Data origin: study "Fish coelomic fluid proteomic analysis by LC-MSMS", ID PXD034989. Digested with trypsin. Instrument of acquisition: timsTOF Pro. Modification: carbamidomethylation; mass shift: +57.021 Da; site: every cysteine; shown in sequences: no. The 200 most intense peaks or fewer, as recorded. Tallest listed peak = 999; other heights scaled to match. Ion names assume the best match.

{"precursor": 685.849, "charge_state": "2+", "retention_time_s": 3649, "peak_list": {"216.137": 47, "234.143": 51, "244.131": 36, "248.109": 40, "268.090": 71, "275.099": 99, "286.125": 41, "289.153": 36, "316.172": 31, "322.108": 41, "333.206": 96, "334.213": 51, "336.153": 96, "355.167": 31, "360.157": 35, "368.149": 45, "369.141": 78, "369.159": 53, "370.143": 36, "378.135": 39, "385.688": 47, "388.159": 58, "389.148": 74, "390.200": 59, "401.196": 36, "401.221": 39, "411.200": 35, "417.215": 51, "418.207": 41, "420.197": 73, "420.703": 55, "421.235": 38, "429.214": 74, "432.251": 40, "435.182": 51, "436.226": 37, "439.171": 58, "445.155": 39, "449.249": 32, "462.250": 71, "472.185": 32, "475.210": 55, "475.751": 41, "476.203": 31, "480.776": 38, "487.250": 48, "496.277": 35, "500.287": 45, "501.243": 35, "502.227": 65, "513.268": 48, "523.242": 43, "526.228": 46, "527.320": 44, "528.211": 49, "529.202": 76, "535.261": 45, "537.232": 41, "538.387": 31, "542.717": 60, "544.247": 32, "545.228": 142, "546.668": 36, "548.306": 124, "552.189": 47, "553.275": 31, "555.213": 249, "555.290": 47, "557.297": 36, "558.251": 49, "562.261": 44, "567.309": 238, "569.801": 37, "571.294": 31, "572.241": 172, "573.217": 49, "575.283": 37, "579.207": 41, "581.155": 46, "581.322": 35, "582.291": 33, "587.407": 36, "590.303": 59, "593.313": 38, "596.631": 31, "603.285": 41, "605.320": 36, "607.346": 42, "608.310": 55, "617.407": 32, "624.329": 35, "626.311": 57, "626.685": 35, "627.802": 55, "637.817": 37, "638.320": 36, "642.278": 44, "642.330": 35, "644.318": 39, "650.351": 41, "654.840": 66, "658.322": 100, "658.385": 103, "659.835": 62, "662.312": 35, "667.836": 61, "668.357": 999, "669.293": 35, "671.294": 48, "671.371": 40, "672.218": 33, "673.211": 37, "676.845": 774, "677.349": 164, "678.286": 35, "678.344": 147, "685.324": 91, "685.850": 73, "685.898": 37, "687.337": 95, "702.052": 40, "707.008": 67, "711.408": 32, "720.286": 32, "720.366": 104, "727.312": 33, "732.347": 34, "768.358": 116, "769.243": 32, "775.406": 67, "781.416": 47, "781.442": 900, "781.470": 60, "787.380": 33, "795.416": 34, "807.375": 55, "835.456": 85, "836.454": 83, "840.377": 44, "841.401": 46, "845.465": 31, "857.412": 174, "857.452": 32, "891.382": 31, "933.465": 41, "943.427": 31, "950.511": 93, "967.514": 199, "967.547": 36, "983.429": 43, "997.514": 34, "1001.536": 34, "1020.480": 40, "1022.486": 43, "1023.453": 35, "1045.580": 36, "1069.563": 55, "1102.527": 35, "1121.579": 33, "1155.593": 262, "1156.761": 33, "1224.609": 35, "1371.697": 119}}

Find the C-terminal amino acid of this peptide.
K, lysine.

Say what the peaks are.
m/z 234.14: y2 +SK
m/z 333.21: y3 +V
m/z 496.28: y4 +Y
m/z 567.31: y5 +A
m/z 668.36: y6 +T
m/z 781.44: y7 +L
m/z 967.51: y8 +W
m/z 1155.59: y10 +ST
m/z 650.35: y6-H2O
m/z 475.75: y8-NH3 2+
m/z 1224.61: y11-H2O
m/z 572.24: b5-H2O
m/z 857.41: b8-H2O
m/z 1020.48: b9-H2O
m/z 676.85: prec-H2O 2+
m/z 685.85: prec 2+
m/z 336.15: internal TAY
m/z 677.35: prec-H2O 2+ M+1

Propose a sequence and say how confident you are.
QSSTWLTAYVSK
P(correct): 99%